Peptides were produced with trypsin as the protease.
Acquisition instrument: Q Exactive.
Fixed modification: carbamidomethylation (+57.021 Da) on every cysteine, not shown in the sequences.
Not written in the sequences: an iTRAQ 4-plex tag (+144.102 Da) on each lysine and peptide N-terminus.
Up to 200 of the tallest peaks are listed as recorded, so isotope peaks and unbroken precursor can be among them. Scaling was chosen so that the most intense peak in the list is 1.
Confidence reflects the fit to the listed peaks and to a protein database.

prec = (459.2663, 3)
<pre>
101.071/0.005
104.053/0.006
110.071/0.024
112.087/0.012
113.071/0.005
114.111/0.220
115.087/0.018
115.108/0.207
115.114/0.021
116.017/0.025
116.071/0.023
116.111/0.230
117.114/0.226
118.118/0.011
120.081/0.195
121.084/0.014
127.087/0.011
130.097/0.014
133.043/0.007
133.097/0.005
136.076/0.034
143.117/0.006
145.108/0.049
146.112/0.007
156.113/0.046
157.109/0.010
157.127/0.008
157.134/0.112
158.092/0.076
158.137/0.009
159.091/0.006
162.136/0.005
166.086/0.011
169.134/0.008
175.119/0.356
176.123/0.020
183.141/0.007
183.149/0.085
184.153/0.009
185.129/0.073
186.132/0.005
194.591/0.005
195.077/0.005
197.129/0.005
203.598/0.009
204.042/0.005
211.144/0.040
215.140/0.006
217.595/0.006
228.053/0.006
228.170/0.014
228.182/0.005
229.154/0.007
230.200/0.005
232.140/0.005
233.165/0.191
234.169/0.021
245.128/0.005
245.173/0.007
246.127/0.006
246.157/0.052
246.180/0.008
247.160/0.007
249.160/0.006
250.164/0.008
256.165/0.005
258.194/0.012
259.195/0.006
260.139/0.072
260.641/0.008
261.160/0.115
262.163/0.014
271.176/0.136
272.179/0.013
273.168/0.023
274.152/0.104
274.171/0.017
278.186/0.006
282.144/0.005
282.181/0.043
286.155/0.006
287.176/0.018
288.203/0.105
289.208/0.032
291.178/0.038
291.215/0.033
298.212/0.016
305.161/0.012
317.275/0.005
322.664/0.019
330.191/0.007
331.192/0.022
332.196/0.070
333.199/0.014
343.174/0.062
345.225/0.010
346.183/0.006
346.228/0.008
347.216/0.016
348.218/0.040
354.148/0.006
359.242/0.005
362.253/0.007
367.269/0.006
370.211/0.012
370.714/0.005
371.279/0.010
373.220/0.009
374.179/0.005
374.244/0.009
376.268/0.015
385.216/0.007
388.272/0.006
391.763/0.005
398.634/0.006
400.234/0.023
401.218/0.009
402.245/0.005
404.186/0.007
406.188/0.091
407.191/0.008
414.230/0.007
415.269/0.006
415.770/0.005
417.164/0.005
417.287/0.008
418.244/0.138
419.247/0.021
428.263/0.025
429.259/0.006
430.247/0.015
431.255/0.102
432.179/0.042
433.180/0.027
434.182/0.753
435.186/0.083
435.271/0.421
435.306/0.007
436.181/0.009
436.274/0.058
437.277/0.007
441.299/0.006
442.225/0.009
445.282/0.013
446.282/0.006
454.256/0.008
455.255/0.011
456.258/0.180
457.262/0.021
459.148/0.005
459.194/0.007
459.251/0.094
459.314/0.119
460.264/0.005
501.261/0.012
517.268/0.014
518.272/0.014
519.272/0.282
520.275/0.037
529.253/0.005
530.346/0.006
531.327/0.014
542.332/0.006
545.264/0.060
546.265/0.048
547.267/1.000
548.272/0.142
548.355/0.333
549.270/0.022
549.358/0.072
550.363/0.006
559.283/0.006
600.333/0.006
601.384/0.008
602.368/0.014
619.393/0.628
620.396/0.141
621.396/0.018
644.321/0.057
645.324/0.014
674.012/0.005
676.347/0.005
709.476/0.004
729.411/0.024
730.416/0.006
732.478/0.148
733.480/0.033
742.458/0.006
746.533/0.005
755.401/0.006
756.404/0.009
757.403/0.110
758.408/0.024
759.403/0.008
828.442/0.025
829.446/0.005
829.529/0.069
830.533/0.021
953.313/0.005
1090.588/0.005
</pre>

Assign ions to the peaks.
y1 175.12 | y2 288.20 | y3 435.27 | y4 548.36 | y5 619.39 | y6 732.48 | y7 829.53 | y7²⁺ 415.27 | b1 274.15 | b2 434.18 | b3 547.27 | b4 644.32 | b5 757.40 | b6 828.44 | y1-H2O 157.11 | y1-NH3 158.09 | y2-NH3 271.18 | y3-NH3 418.24 | y4-H2O 530.35 | y4-NH3 531.33 | y5-NH3 602.37 | b3-H2O 529.25 | a1 246.16 | a2 406.19 | a3 519.27 | a5 729.41 | internal LA-CO 157.13 | internal LP-CO 183.15 | internal LA 185.13 | internal LP 211.14 | internal IF-CO 233.17 | internal IF 261.16 | internal PLA 282.18 | internal LAI 298.21 | internal AIF 332.20 | internal IFL 374.24 | internal LAIF 445.28 | internal PLAIF 542.33 | immonium R-NH3 112.09 | immonium F 120.08 | immonium C(cam) 133.04 | intact tag 145.11 | reporter 114.11 | reporter 115.11 | reporter 115.11 | reporter 116.11 | reporter 117.11 | reporter 13C 118.12 | immonium F 13C 121.08 | intact tag 13C 146.11 | internal LA-CO 13C 158.14 | y1 13C 176.12 | internal LP-CO 13C 184.15 | internal LA 13C 186.13 | internal IF-CO 13C 234.17 | a1 13C 247.16 | internal IF 13C 262.16 | y2-NH3 13C 272.18 | y2 13C 289.21 | internal AIF 13C 333.20 | a2 13C 407.19 | y7²⁺ 13C 415.77 | y3-NH3 13C 419.25 | b2 13C 435.19 | y3 13C 436.27 | y3 13C2 437.28 | internal LAIF 13C 446.28 | a3 13C 520.28 | b3 13C 548.27 | b3 13C2 549.27 | y4 13C 549.36 | y4 13C2 550.36 | y5 13C 620.40 | y5 13C2 621.40 | b4 13C 645.32 | a5 13C 730.42 | y6 13C 733.48 | b5 13C 758.41 | b6 13C 829.45 | y7 13C 830.53

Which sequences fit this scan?
1) ECLPLAIFLR (almost certain, 99%)

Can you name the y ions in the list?
y1, y2, y3, y4, y5, y6 and y7.

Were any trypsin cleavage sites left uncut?
No, none.